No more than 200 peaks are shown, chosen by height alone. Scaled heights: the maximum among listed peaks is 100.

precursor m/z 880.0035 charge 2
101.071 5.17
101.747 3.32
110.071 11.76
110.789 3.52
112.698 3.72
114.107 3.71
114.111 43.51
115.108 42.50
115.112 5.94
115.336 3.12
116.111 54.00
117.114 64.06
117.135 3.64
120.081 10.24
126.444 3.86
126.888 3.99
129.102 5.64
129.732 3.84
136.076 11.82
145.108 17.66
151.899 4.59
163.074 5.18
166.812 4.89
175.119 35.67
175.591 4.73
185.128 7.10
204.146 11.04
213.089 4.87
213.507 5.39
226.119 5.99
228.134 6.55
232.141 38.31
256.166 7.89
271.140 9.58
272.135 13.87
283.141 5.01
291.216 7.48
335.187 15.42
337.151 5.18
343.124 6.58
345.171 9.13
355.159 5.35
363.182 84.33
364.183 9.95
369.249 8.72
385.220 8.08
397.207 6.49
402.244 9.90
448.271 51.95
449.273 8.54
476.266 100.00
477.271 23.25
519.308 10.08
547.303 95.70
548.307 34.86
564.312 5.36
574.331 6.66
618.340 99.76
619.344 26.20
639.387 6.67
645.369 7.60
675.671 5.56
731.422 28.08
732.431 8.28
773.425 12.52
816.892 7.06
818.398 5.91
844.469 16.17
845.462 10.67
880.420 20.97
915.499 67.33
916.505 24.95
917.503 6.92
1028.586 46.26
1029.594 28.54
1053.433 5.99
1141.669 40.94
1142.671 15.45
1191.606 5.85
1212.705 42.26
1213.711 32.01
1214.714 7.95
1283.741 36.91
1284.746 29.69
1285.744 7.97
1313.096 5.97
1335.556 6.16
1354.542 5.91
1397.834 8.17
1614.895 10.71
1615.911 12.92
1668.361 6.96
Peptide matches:
1. [iTRAQ4plex]-SMLAALIAAQATALNR (high, 99%)
Measured neutral mass: 1757.992 Da; Order taken from the database: T12-A13, L14-N15
What each peak is: {"101.07": "imm. Q", "114.11": "reporter ion", "114.11": "reporter ion", "115.11": "reporter ion", "115.11": "reporter ion", "116.11": "reporter ion", "117.11": "reporter ion", "145.11": "intact tag", "175.12": "y1", "185.13": "internal LA", "204.15": "a1", "228.13": "internal LN", "232.14": "b1", "256.17": "internal LAA", "271.14": "internal AAQ", "272.14": "y2-NH3", "335.19": "a2", "345.17": "b2-H2O", "363.18": "b2", "364.18": "b2 M+1", "369.25": "internal LAAL", "385.22": "y3-NH3", "402.24": "y3", "448.27": "a3", "449.27": "a3 M+1", "476.27": "b3", "477.27": "b3 M+1", "519.31": "a4", "547.30": "b4", "548.31": "b4 M+1", "574.33": "y5", "618.34": "b5", "619.34": "b5 M+1", "645.37": "y6", "731.42": "b6", "732.43": "b6 M+1", "773.43": "y7", "844.47": "y8", "915.50": "y9", "916.51": "y9 M+1", "917.50": "y9 M+2", "1028.59": "y10", "1029.59": "y10 M+1", "1141.67": "y11", "1142.67": "y11 M+1", "1212.71": "y12", "1213.71": "y12 M+1", "1214.71": "y12 M+2", "1283.74": "y13", "1284.75": "y13 M+1", "1285.74": "y13 M+2"}

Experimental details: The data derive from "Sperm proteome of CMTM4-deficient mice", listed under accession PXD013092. The analysed material came from Mus musculus. Recorded for this sample: material: sperm; itraq mix: Cmtm4 knockout and wild type. Protease used: trypsin. The spectra were recorded on Q Exactive.